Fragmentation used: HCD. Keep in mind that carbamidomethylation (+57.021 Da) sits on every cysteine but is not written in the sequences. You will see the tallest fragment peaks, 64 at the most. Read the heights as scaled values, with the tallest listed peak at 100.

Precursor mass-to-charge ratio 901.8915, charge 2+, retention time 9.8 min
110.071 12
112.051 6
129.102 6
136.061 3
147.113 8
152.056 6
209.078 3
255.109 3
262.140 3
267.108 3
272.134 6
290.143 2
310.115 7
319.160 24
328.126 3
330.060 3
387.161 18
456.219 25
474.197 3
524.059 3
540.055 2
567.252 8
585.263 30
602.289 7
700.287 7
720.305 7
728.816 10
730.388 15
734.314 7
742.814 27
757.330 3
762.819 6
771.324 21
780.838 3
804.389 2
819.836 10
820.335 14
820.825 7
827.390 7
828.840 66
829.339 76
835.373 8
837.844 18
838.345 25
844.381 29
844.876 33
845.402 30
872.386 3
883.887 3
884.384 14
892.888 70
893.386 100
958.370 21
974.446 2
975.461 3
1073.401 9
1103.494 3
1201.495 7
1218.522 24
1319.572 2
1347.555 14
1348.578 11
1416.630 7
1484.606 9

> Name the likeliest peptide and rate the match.
DRDSKKDEEDEHGDK
Match probability: 0.99

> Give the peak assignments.
mz,ion
110.071,imm(H)
129.102,y1-H2O
147.113,y1
255.109,b2-NH3
262.140,y2
267.108,internal EH
272.134,b2
310.115,internal HGD
319.160,y3
387.161,b3
456.219,y4
474.197,b4
567.252,y5-H2O
585.263,y5
602.289,b5
700.287,y6
730.388,b6
742.814,b12²⁺
757.330,y13-H2O²⁺
762.819,b13-NH3²⁺
771.324,b13²⁺
819.836,b14-H2O²⁺
820.335,b14-NH3²⁺
827.390,b7-H2O
828.840,b14²⁺
829.339,y7
835.373,y14-H2O²⁺
844.381,y14²⁺
844.876,y14²⁺ 13C
845.402,b7
892.888,precursor-H2O²⁺
893.386,precursor-NH3²⁺
958.370,y8
974.446,b8
1073.401,y9
1103.494,b9
1201.495,y10
1218.522,b10
1319.572,a11
1347.555,b11
1416.630,y12
1484.606,b12

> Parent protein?
Probable ATP-dependent RNA helicase DDX23 (DDX23, Q9BUQ8), residues 121 to 135.

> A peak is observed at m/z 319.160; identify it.
The annotation at m/z 319.160 is y3, which stands for the last 3 residues (GDK), charge 1+.